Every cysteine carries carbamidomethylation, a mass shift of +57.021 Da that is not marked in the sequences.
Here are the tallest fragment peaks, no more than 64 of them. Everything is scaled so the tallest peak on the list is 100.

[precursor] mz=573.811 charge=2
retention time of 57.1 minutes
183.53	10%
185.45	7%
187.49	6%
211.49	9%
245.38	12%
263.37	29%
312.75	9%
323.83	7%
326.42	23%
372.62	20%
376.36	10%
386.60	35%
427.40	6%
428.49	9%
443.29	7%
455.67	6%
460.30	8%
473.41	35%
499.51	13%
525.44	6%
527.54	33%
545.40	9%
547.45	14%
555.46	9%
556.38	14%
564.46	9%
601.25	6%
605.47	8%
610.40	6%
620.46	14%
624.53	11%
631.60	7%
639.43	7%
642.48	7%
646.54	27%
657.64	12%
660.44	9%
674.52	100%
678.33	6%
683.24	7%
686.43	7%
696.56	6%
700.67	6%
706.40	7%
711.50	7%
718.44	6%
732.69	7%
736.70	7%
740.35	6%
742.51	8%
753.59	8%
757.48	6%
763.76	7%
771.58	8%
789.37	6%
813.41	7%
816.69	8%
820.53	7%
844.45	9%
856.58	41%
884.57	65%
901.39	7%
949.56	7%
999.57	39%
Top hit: GTRLVFPLDE, firm
PTMs: none
Chemical formula: C52H83N13O16
Intensity explained: 50%
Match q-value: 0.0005
Annotation: 263.37 (y2), 376.36 (y3), 386.60 (b7^2), 428.49 (b4), 473.41 (y4), 499.51 (a5), 527.54 (b5), 545.40 (y9^2), 620.46 (y5), 646.54 (a6), 674.52 (b6), 753.59 (b7-H2O), 771.58 (b7), 884.57 (b8), 999.57 (b9)

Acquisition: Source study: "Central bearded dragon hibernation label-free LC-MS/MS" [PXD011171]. Sample from Pogona vitticeps. Protein digestion was performed with trypsin. The experiment used Orbitrap Fusion Lumos as its mass spectrometer. Low-resolution MS/MS; allow 0.5 m/z on fragment masses.